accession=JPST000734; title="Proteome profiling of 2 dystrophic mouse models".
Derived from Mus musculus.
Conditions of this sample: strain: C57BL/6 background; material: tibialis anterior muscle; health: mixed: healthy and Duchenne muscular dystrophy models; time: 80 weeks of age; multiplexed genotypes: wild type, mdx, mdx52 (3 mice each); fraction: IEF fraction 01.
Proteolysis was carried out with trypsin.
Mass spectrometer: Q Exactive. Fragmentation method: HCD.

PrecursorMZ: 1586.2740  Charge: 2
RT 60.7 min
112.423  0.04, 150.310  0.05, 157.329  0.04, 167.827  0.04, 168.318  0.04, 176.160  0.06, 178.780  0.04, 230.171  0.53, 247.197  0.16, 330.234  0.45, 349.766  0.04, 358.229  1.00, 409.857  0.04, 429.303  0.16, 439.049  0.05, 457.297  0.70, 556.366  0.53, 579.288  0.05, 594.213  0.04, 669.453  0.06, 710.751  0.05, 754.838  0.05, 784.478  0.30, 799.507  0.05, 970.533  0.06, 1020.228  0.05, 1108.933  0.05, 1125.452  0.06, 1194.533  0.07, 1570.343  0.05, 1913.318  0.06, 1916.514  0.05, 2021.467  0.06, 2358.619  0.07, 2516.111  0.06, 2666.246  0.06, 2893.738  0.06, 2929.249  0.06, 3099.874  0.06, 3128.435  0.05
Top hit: (+229.16)-QVVIDGETC(+57.02)LLDILDTAGQEEYSAM(+15.99)R
Confidence: weak
Observed mass: 3170.533 Da
Ions assigned: whole tag at 230.171 | a1 at 330.234 | b1 at 358.229 | a2 at 429.303 | b2 at 457.297 | b3 at 556.366 | y5-CH4SO at 579.288 | b4 at 669.453 | b5 at 784.478 | b7 at 970.533 | y21^2 at 1194.533